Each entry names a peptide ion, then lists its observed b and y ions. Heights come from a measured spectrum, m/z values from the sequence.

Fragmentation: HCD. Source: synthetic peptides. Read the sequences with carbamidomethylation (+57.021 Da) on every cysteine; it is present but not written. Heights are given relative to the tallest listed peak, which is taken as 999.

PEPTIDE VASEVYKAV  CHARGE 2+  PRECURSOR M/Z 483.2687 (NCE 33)
118.086 (140) y1
171.113 (999) b2
189.123 (140) y2
258.145 (130) b3
290.179 (20) y5(2+)
317.218 (719) y3
387.187 (300) b4
389.211 (50) b7(2+)
398.216 (20) y7(2+)
424.729 (80) b8(2+)
480.282 (559) y4
486.256 (40) b5
579.350 (360) y5
708.393 (130) y6
777.414 (50) b7
795.425 (460) y7
848.451 (120) b8
866.462 (320) y8

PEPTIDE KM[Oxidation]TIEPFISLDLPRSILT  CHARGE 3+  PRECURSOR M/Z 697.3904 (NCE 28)
120.066 (470) y1
233.150 (240) y2
358.686 (130) b6(2+)
432.220 (130) b7(2+)
488.762 (150) b8(2+)
490.269 (110) b4
532.278 (130) b9(2+)
619.312 (460) b5
646.334 (150) b11(2+)
686.420 (999) y6
716.365 (80) b6
799.504 (200) y7
863.433 (769) b7
872.969 (230) b15(2+)
914.531 (789) y8
929.511 (639) b16(2+)
976.517 (270) b8
986.053 (410) b17(2+)
1027.615 (150) y9
1063.549 (140) b9
1114.647 (470) y10
1291.660 (110) b11

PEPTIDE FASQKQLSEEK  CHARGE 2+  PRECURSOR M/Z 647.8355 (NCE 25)
147.113 (200) y1
219.113 (250) b2
276.155 (370) y2
306.145 (60) b3
405.198 (80) y3
431.237 (20) y7(2+)
434.203 (90) b4
492.230 (210) y4
495.267 (50) y8(2+)
510.261 (20) b9(2+)
538.783 (999) y9(2+)
562.298 (80) b5
574.301 (370) y10(2+)
605.314 (130) y5
690.357 (90) b6
733.373 (220) y6
803.441 (120) b7
861.468 (210) y7
890.473 (50) b8
989.526 (70) y8
1019.516 (180) b9
1076.558 (200) y9
1148.558 (130) b10

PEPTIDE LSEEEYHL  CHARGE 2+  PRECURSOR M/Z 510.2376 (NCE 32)
132.102 (190) y1
201.123 (360) b2
269.161 (869) y2
432.224 (300) y3
561.267 (170) y4
690.309 (260) y5
819.352 (390) y6
888.373 (140) b7
906.384 (999) y7